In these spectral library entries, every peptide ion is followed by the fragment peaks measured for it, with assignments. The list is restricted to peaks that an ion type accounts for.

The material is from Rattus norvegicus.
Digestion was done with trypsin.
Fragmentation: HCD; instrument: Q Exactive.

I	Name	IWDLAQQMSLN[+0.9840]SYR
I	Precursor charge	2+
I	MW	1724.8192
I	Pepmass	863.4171
m/z             norm. int. [%]  assignment
159.091         56              W immonium
173.128         11              internal SL-CO
175.119         26              y1
200.102         6               internal AQ
201.123         19              internal SL
229.118         17              internal DL
257.124         6               internal QQ
272.175         35              a2
274.118         5               internal WD-CO
300.169         31              b2
302.111         30              internal WD
338.183         6               y2
415.197         100             b3
425.214         92              y3
428.213         5               internal DLAQ
486.234         17              internal WDLA
540.240         44              y4
599.315         7               b5
653.326         18              y5
740.354         39              y6
871.397         46              y7
981.444         6               y8-H2O
982.431         14              y8-NH3
999.454         51              y8
1109.499        14              y9-H2O
1110.491        22              y9-NH3
1127.517        60              y9
1181.527        12              y10-NH3
1198.552        79              y10
1311.627        20              y11
1426.659        67              y12
Chance of being right: 99%